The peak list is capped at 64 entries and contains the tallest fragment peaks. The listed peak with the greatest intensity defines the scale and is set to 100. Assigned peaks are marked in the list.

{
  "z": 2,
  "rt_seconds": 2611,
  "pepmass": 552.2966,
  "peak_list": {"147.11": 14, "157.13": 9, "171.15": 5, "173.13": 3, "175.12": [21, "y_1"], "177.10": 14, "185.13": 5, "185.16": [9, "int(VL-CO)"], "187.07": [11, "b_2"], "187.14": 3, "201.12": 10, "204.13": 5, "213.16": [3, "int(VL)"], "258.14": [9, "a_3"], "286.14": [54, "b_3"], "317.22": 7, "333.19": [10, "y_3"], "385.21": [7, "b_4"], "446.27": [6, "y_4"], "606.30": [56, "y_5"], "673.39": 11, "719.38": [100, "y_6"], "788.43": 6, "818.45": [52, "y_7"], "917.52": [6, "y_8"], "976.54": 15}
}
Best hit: ADVVLC[Carbamidomethyl]LGTR [0.99]
Modified residues: carbamidomethylation on C6; Elemental formula: C46H82N14O15S; Precursor mass error: -1.7 ppm; Bond coverage: 7 of 9; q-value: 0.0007; Observed mass: 1102.579 Da; Residues whose order the peaks leave open: A1-D2, G8-T9

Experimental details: The digesting enzyme was trypsin. Run on Q Exactive HF.